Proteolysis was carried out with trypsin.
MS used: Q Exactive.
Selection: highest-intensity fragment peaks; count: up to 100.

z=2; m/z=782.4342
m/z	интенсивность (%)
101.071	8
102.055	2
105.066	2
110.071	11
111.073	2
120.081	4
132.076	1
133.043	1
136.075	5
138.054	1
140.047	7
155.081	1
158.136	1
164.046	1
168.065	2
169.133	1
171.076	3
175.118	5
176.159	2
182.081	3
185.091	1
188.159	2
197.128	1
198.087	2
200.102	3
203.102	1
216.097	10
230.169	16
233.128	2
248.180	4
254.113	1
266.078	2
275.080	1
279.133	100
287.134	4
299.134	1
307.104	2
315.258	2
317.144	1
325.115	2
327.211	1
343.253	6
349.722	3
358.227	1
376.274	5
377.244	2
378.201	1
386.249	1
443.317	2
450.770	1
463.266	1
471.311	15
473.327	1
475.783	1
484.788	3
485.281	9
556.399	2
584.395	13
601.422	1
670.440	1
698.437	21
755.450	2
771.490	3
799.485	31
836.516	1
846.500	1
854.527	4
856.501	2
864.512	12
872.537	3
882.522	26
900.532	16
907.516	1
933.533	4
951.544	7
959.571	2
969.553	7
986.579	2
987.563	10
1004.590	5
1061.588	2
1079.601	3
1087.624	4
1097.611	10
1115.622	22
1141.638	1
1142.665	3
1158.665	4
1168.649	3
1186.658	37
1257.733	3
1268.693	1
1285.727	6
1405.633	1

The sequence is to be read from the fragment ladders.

The precursor is at m/z 782.4342, its charge is 2+, and its neutral mass is 1562.854 Da.

The y series goes from the C-terminus, and its starting value is water plus a proton (19.018):
y1 182.081: +163.063 = Y
y2 279.133: +97.052 = P
y3 378.201: +99.068 = V
From the last y ion to the intact peptide (MH+): 1185.66 = an unresolved gap

b ions in order from the N-terminus, measured from a proton (1.007):
b1 343.253: +342.246 = L/I with the terminal +229.16
b2 471.311: +128.058 = Q
b3 584.395: +113.084 = L/I
b4 698.437: +114.042 = N
b5 799.485: +101.048 = T
b6 900.532: +101.047 = T
b7 987.563: +87.031 = S
b8 1115.622: +128.059 = Q
b9 1186.658: +71.036 = A
b10 1285.727: +99.069 = V
MH+ - H2O - last b ion: 260.12 = maybe L/I + M(+15.99), or P + Y; order not shown

The match is the peptide (tmt)-LQLNTTSQAVPY. Its calculated mass is 1562.851 Da. Note that the steps do not separate L from I.

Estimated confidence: confident, 99%
Annotation:
| m/z | ion |
|---|---|
| 279.133 | y2 |
| 1186.658 | b9 |
| 799.485 | b5 |
| 882.522 | b6-H2O |
| 1115.622 | b8 |
| 698.437 | b4 |
| 230.169 | tag ion |
| 900.532 | b6 |
| 471.311 | b2 |
| 584.395 | b3 |
| 987.563 | b7 |
| 1097.611 | b8-H2O |
| 216.097 | NT internal |
| 101.071 | imm Q |
| 969.553 | b7-H2O |
| 343.253 | b1 |
| 1285.727 | b10 |
| 136.075 | imm Y |
| 1087.624 | a8 |
| 1158.665 | a9 |
| 287.134 | SQA internal |
| 1168.649 | b9-H2O |
| 771.490 | a5 |
| 182.081 | y1 |
| 200.102 | QA internal |
| 1257.733 | a10 |
| 872.537 | a6 |
| 315.258 | a1 |
| 556.399 | a3 |
| 198.087 | NT-H2O internal |
| 959.571 | a7 |
| 443.317 | a2 |
| 299.134 | NTT-H2O internal |
| 378.201 | y3 |
| 317.144 | NTT internal |
| 203.102 | TT internal |
| 169.133 | VP-CO internal |
| 1268.693 | b10-NH3 |
| 197.128 | VP internal |
| 185.091 | TT-H2O internal |
| 670.440 | a4 |